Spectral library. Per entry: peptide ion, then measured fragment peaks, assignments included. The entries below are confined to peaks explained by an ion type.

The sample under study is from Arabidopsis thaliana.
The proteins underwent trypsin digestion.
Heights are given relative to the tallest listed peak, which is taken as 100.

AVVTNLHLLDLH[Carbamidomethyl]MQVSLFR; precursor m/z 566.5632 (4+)
171.112 (30.84) [b2]
173.128 (4.39) [internal-VT-CO]
175.118 (8.13) [y1]
201.124 (4.20) [internal-VT]
216.097 (5.92) [internal-TN]
251.150 (6.80) [internal-LH]
297.156 (4.46) [internal-VTN-H2O]
315.165 (6.69) [internal-VTN]
322.186 (3.81) [y2]
428.247 (3.46) [internal-VTNL]
479.263 (3.39) [internal-HLLD]
522.304 (6.30) [y4]
537.778 (6.91) [y8 2+]
555.967 (14.49) [y13 3+]
593.662 (5.06) [y14 3+]
594.321 (38.75) [y9 2+]
621.369 (6.13) [y5]
631.676 (9.72) [y15 3+]
651.833 (6.35) [y10 2+]
665.358 (39.46) [y16 3+]
698.382 (100.00) [y17 3+]
708.377 (17.81) [y11 2+]
731.405 (6.31) [y18 3+]
749.428 (12.21) [y6]
764.916 (26.30) [y12 2+]
833.446 (34.68) [y13 2+]
880.469 (20.52) [y7]
889.991 (3.74) [y14 2+]
890.494 (6.22) [y14 2+ M+1]
947.007 (10.58) [y15 2+]
1074.549 (4.24) [y8]
1076.603 (7.16) [b10]
ID confidence: 0.90

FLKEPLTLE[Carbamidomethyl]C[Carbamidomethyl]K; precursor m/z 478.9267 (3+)
147.113 (17.29) [y1]
187.145 (45.80) [internal-LT-CO]
215.140 (22.86) [internal-LT]
233.166 (65.92) [a2]
261.162 (17.85) [b2]
289.135 (20.02) [y2-H2O]
303.651 (19.08) [y4 2+]
307.145 (100.00) [y2]
308.181 (26.10) [b5 2+]
472.924 (31.08) [precursor-H2O 3+]
475.197 (40.31) [y3-H2O]
493.211 (61.18) [y3]
500.285 (17.43) [b4-H2O]
518.300 (57.23) [b4]
587.817 (23.45) [y9 2+]
606.293 (82.18) [y4]
615.350 (40.99) [b5]
707.344 (94.09) [y5]
899.473 (31.25) [y7-H2O]
ID confidence: 0.90

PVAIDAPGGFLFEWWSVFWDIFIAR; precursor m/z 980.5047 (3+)
159.091 (100.00) [imm W]
169.133 (5.96) [a2]
175.119 (15.00) [y1]
197.129 (6.38) [b2]
212.102 (3.57) [internal-PGG]
246.156 (12.51) [y2]
249.126 (8.97) [internal-FE-CO]
261.161 (4.43) [internal-FL]
268.166 (14.15) [b3]
277.118 (9.83) [internal-FE]
359.243 (9.51) [y3]
373.171 (4.06) [internal-WW]
381.251 (4.71) [b4]
449.184 (9.39) [internal-FWD]
472.258 (9.53) [internal-PGGFL]
478.267 (4.22) [b5-H2O]
496.278 (8.92) [b5]
506.310 (24.00) [y4]
567.315 (17.20) [b6]
619.396 (34.99) [y5]
734.423 (28.25) [y6]
778.408 (5.04) [b9]
920.505 (49.15) [y7]
925.479 (15.62) [b10]
1038.569 (22.06) [b11]
1067.573 (62.01) [y8]
1166.644 (21.26) [y9]
1185.641 (8.00) [b12]
1253.676 (50.49) [y10]
1314.681 (29.59) [b13]
1439.761 (25.68) [y11]
1500.761 (9.25) [b14]
1625.839 (8.45) [y12]
1754.892 (4.69) [y13]
ID confidence: 0.99